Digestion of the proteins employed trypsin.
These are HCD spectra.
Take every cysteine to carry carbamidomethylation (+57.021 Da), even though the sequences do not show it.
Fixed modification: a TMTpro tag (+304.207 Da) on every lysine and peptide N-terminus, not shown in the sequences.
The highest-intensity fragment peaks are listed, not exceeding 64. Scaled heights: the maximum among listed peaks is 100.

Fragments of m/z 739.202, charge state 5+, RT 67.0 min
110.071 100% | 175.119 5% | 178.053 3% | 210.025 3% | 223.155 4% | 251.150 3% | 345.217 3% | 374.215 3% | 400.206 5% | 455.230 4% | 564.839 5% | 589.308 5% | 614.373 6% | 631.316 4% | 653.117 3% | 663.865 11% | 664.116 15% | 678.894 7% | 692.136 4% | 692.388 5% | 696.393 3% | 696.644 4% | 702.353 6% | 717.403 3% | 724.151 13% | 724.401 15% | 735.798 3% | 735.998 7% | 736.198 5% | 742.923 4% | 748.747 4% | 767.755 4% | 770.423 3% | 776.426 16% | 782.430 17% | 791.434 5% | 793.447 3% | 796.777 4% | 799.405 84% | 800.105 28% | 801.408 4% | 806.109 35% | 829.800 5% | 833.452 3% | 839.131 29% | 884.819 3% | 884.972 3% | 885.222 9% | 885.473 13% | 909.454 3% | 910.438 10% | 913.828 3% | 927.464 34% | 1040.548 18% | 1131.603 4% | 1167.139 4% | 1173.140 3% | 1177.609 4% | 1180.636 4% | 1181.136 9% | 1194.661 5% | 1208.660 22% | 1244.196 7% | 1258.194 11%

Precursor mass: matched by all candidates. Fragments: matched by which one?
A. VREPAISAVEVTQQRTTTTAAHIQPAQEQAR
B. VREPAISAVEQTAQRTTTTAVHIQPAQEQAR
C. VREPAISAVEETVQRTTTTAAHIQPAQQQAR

The answer is B, VREPAISAVEQTAQRTTTTAVHIQPAQEQAR.

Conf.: very high
Explained peaks: 110.071 (imm H); 175.119 (y1); 223.155 (int HI-CO); 251.150 (int HI); 345.217 (b3++); 374.215 (y3); 400.206 (y7++); 455.230 (y8-H2O++); 564.839 (b8++); 589.308 (y10++); 614.373 (b9++); 631.316 (y5); 678.894 (b10++); 702.353 (y6); 735.798 (p-NH3^5); 735.998 (p-NH3^5 M+1); 736.198 (p-NH3^5 M+2); 742.923 (b11++); 748.747 (b18+++); 782.430 (b19+++); 793.447 (b12++); 799.405 (y7); 806.109 (b20+++); 839.131 (b21+++); 884.819 (b22+++); 909.454 (y8-H2O); 910.438 (y8-NH3); 927.464 (y8); 1040.548 (y9); 1173.140 (b19++); 1177.609 (y10); 1208.660 (b20++); 1258.194 (b21++)